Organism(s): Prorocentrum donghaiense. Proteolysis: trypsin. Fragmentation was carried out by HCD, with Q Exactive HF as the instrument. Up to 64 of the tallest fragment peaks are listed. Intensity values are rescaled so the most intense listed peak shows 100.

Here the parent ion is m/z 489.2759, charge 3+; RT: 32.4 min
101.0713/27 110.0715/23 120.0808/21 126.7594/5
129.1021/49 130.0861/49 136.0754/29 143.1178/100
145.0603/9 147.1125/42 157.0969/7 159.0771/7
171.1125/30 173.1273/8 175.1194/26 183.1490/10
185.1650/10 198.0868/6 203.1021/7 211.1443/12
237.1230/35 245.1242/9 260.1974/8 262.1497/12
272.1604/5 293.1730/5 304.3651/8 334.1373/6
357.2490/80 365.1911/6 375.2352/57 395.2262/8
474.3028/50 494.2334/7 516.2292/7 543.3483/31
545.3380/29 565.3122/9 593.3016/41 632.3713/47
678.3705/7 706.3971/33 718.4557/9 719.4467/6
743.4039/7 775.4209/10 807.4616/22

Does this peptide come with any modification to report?
No, there is none to report.

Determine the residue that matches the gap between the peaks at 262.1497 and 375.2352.
Taking the difference yields 113.0855, in agreement with leucine or isoleucine (L/I), residue mass 113.0841.

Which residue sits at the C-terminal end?
Arginine, written R.

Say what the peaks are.
m/z 175.1194: y1 +R
m/z 262.1497: y2 +S
m/z 375.2352: y3 +I
m/z 474.3028: y4 +V
m/z 545.3380: y5 +A
m/z 632.3713: y6 +S
m/z 365.1911: b4
m/z 494.2334: b5 +E
m/z 593.3016: b6 +V
m/z 245.1242: y2-NH3
m/z 743.4039: y7-NH3
m/z 101.0713: Q immonium
m/z 110.0715: H immonium

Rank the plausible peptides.
GGLHEVIQSAVISR
Assignment confidence: 99%
Also possible: n/a

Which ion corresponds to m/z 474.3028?
At m/z 474.3028: y4, corresponding to the last 4 residues (VISR), charge 1+.

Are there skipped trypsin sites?
Missed sites: 0.